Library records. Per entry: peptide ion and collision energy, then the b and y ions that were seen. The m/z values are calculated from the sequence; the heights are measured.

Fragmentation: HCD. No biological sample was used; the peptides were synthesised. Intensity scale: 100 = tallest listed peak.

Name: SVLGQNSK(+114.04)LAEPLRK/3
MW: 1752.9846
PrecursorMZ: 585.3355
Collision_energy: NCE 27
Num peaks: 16
187.108 25 b2
257.179 2 y4++
300.192 4 b3
303.214 1 y2
357.213 1 b4
513.351 15 y4
578.346 2 y9++
635.367 8 y10++
642.393 7 y5
699.397 8 y11++
713.430 9 y6
727.907 63 y12++
784.449 100 y13++
826.515 6 y7
928.485 1 b8
1155.684 1 y9

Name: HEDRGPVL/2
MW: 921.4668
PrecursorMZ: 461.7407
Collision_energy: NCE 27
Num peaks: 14
132.102 8 y1
267.109 25 b2
298.133 3 b5++
328.223 2 y3
346.659 15 b6++
382.136 5 b3
385.245 2 y4
396.193 100 b7++
538.237 3 b4
541.346 7 y5
595.258 3 b5
656.373 44 y6
785.415 73 y7
791.379 8 b7

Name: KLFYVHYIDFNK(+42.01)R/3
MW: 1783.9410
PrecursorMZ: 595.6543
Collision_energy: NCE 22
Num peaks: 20
242.186 5 b2
394.726 24 b6++
459.267 5 y3
476.258 38 b7++
499.259 7 y7++
532.800 22 b8++
567.788 14 y8++
590.313 100 b9++
606.336 14 y4
617.322 8 y9++
651.386 7 b5
698.854 11 y10++
721.363 39 y5
772.388 85 y11++
788.445 18 b6
828.930 97 y12++
834.447 29 y6
951.509 5 b7
997.510 16 y7
1134.569 3 y8

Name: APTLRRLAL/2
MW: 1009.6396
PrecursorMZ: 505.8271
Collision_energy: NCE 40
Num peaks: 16
132.102 100 y1
169.097 80 b2
203.139 40 y2
270.145 40 b3
314.716 10 y5++
348.219 90 b6++
371.258 20 y6++
383.229 20 b4
404.761 30 b7++
440.280 60 b8++
470.309 60 y8++
472.324 50 y4
539.330 20 b5
695.431 10 b6
808.515 20 b7
842.557 20 y7

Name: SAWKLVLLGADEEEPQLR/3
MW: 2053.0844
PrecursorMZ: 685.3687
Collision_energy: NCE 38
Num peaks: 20
159.076 7 b2
175.119 34 y1
257.161 15 y4++
288.203 10 y2
345.156 8 b3
416.262 9 y3
473.251 6 b4
513.314 100 y4
586.335 17 b5
642.357 31 y5
685.403 24 b6
771.400 26 y6
798.487 15 b7
900.442 18 y7
911.571 2 b8
968.593 4 b9
1015.469 15 y8
1086.506 4 y9
1143.528 12 y10
1256.612 2 y11

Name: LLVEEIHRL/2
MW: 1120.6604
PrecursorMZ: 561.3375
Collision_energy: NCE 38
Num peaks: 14
227.175 59 b2
269.677 1 y4++
288.203 13 y2
326.244 4 b3
398.719 5 y6++
425.262 30 y3
448.253 6 y7++
455.286 1 b4
504.795 2 y8++
538.346 31 y4
667.389 50 y5
796.431 90 y6
895.500 100 y7
1008.584 15 y8

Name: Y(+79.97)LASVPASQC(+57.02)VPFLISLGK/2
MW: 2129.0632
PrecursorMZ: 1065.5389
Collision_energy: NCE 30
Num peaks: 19
147.113 3 y1
204.134 14 y2
317.218 3 y3
357.121 75 b2
404.250 31 y4
428.158 33 b3
515.190 16 b4
517.334 10 y5
614.259 5 b5
630.419 10 y6
758.913 68 y14++
808.447 5 y15++
874.540 91 y8
973.608 11 y9
1133.639 18 y10
1261.697 4 y11
1348.729 14 y12
1419.766 9 y13
1516.819 100 y14

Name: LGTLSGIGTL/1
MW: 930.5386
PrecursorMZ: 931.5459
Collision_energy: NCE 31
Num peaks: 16
132.102 3 y1
171.113 6 b2
233.150 11 y2
272.160 73 b3
290.171 21 y3
385.245 23 b4
403.255 6 y4
460.277 13 y5
472.277 19 b5
529.298 100 b6
547.309 27 y6
642.382 37 b7
660.393 6 y7
699.404 8 b8
800.451 11 b9
818.462 2 y9

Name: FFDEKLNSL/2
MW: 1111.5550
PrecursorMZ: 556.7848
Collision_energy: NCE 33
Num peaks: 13
132.102 25 y1
219.134 33 y2
295.144 25 b2
333.177 4 y3
410.171 20 b3
446.261 7 y4
539.214 5 b4
574.356 30 y5
703.398 32 y6
780.393 13 b6
818.425 100 y7
894.436 6 b7
965.494 40 y8

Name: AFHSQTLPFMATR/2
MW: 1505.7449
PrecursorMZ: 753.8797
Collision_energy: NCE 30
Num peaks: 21
175.119 12 y1
276.167 2 y2
347.204 6 y3
356.172 69 b3
418.228 3 y7++
443.204 16 b4
478.244 2 y4
571.262 11 b5
625.313 5 y5
644.827 100 y11++
672.310 12 b6
718.361 10 y12++
722.365 83 y6
785.394 11 b7
835.449 26 y7
936.497 41 y8
1029.515 2 b9
1064.556 44 y9
1151.588 96 y10
1231.593 2 b11
1288.647 6 y11